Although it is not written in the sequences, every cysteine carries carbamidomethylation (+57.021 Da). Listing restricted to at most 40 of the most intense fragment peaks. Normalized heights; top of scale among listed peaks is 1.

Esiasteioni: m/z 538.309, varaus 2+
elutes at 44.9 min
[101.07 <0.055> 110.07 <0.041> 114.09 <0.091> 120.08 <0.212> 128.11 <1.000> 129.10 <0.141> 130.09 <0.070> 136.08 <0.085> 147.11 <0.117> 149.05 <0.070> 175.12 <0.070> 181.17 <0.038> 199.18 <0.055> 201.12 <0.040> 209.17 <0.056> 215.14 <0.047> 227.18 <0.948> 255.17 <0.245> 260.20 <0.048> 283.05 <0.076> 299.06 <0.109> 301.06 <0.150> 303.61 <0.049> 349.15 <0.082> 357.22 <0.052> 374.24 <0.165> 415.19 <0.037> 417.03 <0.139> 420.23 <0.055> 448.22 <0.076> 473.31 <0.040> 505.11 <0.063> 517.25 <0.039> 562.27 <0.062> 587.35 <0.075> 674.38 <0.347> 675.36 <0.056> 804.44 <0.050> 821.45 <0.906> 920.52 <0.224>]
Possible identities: {"(ac)-LVFSNVNLK": "confident, 99%"}
Elemental formula: C50H82N12O14 | Matched intensity: 76% | Cleavages seen: 8 of 8 | Neutral mass: 1074.603 Da | Order taken from the database: none
Interpreted peaks: 128.11 a1 | 227.18 a2 | 821.45 y7 | 674.38 y6 | 255.17 b2 | 920.52 y8 | 120.08 imm F | 374.24 y3 | 129.10 y1-H2O | 147.11 y1 | 349.15 internal-FSN | 448.22 internal-VFSN | 587.35 y5 | 130.09 y1-NH3 | 357.22 y3-NH3 | 260.20 y2 | 473.31 y4 | 415.19 internal-SNVN

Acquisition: The sample material stems from Homo sapiens. The proteins were cleaved with trypsin. Which fragmentation method? HCD.